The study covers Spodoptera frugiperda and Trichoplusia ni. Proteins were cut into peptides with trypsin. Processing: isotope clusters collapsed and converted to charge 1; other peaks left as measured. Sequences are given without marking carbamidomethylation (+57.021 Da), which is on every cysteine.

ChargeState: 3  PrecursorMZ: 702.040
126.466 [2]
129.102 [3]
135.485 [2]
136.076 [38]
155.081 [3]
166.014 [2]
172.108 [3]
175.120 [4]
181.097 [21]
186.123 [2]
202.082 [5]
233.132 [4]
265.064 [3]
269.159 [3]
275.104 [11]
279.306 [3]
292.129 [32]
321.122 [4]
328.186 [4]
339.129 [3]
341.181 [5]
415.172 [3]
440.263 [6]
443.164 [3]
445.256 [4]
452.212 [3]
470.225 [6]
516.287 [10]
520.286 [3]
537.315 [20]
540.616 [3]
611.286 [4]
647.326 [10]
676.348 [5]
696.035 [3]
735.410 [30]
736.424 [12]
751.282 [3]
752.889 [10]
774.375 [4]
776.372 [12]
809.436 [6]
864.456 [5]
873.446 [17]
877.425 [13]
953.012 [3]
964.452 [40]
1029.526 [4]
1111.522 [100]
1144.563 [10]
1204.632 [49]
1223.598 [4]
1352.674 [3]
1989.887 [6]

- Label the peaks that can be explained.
  175.120 -> y1; 172.108 -> y3++; 440.263 -> y4; 537.315 -> y5; 269.159 -> y5++; 735.410 -> y7; 864.456 -> y8; 1204.632 -> y11; 752.889 -> y14++; 809.436 -> y15++; 953.012 -> y18++; 520.286 -> y5-NH3; 470.225 -> b5-NH3; 1352.674 -> b13-NH3; 676.348 -> b13-H2O++; 696.035 -> precursor-H2O+++; 341.181 -> int. PDK

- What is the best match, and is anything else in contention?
  QASSLISNVPDKEPTPPPAR (confidence 0.99)

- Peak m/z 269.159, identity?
  That's y5++ at m/z 269.159, in other words the last 5 residues (PPPAR), charge 2+.

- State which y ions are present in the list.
  y1, y3, y4, y5, y7, y8, y11, y14, y15 and y18.

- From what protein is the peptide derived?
  Zinc finger CCHC domain-containing protein 8 homolog (LOC113491755, A0A7E5V8V2, Trichoplusia ni), residues 234 to 253.

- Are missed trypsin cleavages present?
  The chain stayed uncut after K12, which makes 1.